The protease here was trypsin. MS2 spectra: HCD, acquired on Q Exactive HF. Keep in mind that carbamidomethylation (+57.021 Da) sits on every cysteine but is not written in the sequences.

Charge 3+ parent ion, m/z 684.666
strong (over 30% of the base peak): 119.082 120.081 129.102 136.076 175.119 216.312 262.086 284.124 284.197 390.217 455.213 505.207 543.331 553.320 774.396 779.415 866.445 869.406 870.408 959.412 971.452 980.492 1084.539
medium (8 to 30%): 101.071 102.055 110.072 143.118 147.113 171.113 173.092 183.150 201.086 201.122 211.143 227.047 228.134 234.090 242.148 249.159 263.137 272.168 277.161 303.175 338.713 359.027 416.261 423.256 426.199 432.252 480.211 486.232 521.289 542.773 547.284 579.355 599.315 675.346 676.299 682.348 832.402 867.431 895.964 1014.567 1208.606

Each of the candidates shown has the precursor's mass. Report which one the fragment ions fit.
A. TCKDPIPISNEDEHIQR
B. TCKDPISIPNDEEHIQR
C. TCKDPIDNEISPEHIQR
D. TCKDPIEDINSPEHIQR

D. Ion types: b and y; matched: 9 for A, 9 for B, 12 for C and 17 for D.

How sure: 99%
Fragment annotation: immonium Q (101.07), immonium E (102.06), immonium H (110.07), y1 (175.12), a2 (234.09), b2 (262.09), y4^2 (277.16), y2 (303.18), y6^2 (390.22), y3 (416.26), internal DPIE (455.21), b8^2 (480.21), b4 (505.21), y9^2 (547.28), y4 (553.32), y13^2 (774.40), y6 (779.42), y7 (866.45), y15^2 (895.96), b8 (959.41), y8 (980.49), y10 (1208.61)